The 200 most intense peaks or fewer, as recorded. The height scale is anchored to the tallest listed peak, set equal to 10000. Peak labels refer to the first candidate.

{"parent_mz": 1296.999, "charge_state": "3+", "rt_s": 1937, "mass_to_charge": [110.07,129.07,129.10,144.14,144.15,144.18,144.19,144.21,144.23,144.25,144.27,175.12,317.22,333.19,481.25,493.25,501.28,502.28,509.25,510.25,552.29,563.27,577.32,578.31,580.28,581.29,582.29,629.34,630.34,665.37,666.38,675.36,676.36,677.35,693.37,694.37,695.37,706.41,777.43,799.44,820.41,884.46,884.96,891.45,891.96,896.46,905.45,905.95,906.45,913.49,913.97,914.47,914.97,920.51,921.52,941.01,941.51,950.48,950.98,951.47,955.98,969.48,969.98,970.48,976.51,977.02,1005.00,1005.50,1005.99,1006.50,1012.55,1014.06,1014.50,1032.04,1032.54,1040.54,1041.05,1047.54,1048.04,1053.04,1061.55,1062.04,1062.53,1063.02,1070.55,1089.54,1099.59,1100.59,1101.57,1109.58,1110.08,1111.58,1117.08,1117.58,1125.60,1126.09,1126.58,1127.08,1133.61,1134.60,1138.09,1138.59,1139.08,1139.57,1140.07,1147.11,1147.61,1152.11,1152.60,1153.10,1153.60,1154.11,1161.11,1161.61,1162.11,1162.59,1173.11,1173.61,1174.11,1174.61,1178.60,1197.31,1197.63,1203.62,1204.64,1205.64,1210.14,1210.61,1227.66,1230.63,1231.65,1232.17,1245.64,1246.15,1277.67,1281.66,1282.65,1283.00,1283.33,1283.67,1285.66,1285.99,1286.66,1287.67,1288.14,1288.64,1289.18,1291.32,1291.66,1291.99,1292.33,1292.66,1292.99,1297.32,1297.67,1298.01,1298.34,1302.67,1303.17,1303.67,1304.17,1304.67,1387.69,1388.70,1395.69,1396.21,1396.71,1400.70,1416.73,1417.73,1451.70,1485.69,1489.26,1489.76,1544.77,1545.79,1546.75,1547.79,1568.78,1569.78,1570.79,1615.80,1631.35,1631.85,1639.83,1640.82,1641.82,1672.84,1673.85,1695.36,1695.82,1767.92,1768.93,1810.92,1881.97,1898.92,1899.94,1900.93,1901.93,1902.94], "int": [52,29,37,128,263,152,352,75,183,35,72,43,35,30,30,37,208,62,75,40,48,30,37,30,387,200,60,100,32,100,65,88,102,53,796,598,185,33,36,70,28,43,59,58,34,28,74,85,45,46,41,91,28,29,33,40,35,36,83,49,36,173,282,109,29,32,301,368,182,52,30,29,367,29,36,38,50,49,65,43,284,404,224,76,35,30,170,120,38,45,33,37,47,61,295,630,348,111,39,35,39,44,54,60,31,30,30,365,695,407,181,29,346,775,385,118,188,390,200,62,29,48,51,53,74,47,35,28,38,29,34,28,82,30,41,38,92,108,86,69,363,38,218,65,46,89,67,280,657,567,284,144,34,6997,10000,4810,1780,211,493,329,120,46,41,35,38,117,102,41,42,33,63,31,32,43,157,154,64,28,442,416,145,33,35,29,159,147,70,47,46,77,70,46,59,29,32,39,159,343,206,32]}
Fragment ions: 1161.61 b21++ isotope, 1152.60 b21-NH3++, 1291.66 precursor-NH3+++ isotope, 1291.99 precursor-NH3+++ 2nd isotope, 1303.17 b24++ isotope, 1568.78 y15+, 1569.78 y15+ isotope, 1153.10 b21-NH3++ isotope, 1173.61 y23++ isotope, 1162.11 b21++ 2nd isotope, 1005.50 b18++ isotope, 1152.11 b21-H2O++, 1285.66 y12+, 1161.11 b21++, 1303.67 b24++ 2nd isotope, 1005.00 b18++, 1125.60 b20++, 1061.55 b19++, 1292.33 precursor-NH3+++ 3rd isotope, 969.98 b17++ isotope, 1291.32 precursor-NH3+++, 1286.66 y12+ isotope, 1302.67 b24++, 501.28 y5+, 1174.11 y23++ 2nd isotope, 1173.11 y23++, 1005.99 b18++ 2nd isotope, 1153.60 b21-NH3++ 2nd isotope, 969.48 b17++, 1099.59 b9+, 1639.83 y16+, 1544.77 b13+, 1570.79 y15+ 2nd isotope, 1100.59 b9+ isotope, 1304.17 b24++ 3rd isotope, 970.48 b17++ 2nd isotope, 629.34 y6+, 905.95 b16++ isotope, 905.45 b16++, 799.44 y8+, 1287.67 y12+ 2nd isotope, 502.28 y5+ isotope, 1174.61 y23++ 3rd isotope, 1117.58 b20-NH3++ isotope, 884.96 y17++ isotope, 1768.93 y17+ isotope, 110.07 imm H, 1117.08 b20-NH3++, 1672.84 b15+, 913.49 y9+, 1767.92 y17+, 1673.85 b15+ isotope, 906.45 b16++ 2nd isotope, 1053.04 b19-NH3++, 884.46 y17++, 175.12 y1+, 1400.70 y13+, 941.01 y18++, 1395.69 b25++, 1040.54 y20++, 1227.66 b10+, 1032.54 y20-NH3++ isotope, 941.51 y18++ isotope, 1615.80 b14+, 630.34 y6+ isotope, 1012.55 y10+, 333.19 y3+, 976.51 y19++, 1032.04 y20-NH3++, 1230.63 y24++, 1210.61 b10-NH3+, 896.46 y9-NH3+, 820.41 y16++
First choice: VTNWTLLRDQTTDAGHQALKAPADWSVNGIQPAGTR
Certainty: very strong, 99%
Modifications: none
Elemental formula: C169H266N52O54
Theoretical neutral mass: 3887.9667 Da
Explained intensity: 27%
Backbone bonds with an ion: 22 of 35
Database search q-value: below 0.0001
Species: Akkermansia muciniphila
Precursor neutral mass: 3887.975 Da
Residues whose order the peaks leave open: V1-D9, P22-A23, G29-I30, P32-A33, G34-T35
Probable second peptide in the scan: TVNGHAIPPAMSPDAPDYVQNVLGK, 2+, precursor 1296.15. Ions: 317.22 y3+, 509.25 b5+, 580.28 b6+, 693.37 b7+

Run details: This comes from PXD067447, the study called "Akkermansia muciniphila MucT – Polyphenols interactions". Sample from Akkermansia muciniphila ATCC BAA-835. Experimental condition: strain: MucT (ATCC BAA-835); material: cells; medium: basal medium; treatment: vehicle control; time: 12 h. Digestion of the proteins employed trypsin. Acquisition: HCD on Orbitrap Exploris 480.